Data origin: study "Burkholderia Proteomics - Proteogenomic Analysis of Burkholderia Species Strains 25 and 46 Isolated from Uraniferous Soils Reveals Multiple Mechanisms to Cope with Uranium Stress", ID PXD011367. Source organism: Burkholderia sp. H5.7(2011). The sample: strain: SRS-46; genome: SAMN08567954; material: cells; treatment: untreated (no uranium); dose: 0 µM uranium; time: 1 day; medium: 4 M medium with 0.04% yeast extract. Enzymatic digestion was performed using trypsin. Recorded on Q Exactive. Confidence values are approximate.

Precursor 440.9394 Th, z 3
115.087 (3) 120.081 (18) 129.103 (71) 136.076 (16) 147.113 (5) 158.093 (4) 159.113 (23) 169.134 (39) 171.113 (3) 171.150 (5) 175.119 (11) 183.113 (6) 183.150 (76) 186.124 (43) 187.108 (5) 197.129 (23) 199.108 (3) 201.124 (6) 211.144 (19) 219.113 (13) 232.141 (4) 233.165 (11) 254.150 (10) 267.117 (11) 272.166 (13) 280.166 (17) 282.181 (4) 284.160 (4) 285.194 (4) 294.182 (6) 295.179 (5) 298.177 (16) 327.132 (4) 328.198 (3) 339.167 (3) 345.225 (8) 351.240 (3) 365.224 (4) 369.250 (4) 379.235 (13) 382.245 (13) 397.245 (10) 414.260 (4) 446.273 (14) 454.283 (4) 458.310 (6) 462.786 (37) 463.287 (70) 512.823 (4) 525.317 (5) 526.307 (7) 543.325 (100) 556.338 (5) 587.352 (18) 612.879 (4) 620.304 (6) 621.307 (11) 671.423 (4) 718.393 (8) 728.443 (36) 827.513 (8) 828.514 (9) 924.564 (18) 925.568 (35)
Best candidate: PISVPVGKPTLGR
ID confidence: 99%
Other contenders: none close
Elemental formula: C60H105N17O16
Theoretical neutral mass: 1319.7925 Da
Precursor mass error: +2.9 ppm
Bonds covered: 11 of 12
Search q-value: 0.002
Precursor neutral mass: 1319.796 Da
Order not fixed by the main ion series: P1-I2
Fragment annotation: y1-NH3 = 158.093; internal SV-CO = 159.113; internal VP-CO = 169.134; internal LG = 171.113; y1 = 175.119; internal IS-H2O = 183.113; a2 = 183.150; internal GK = 186.124; internal SV = 187.108; internal VP = 197.129; internal PT = 199.108; internal IS = 201.124; b2 = 211.144; y2 = 232.141; internal PVG = 254.150; y5++ = 272.166; b3-H2O = 280.166; internal SVP = 284.160; internal VGK = 285.194; b3 = 298.177; y3-NH3 = 328.198; y3 = 345.225; a4 = 369.250; b4-H2O = 379.235; internal PVGK = 382.245; b4 = 397.245; y8++ = 414.260; y4 = 446.273; y9++ = 462.786; y5-H2O = 525.317; y5 = 543.325; y6 = 671.423; y7 = 728.443; y8 = 827.513; y9 = 924.564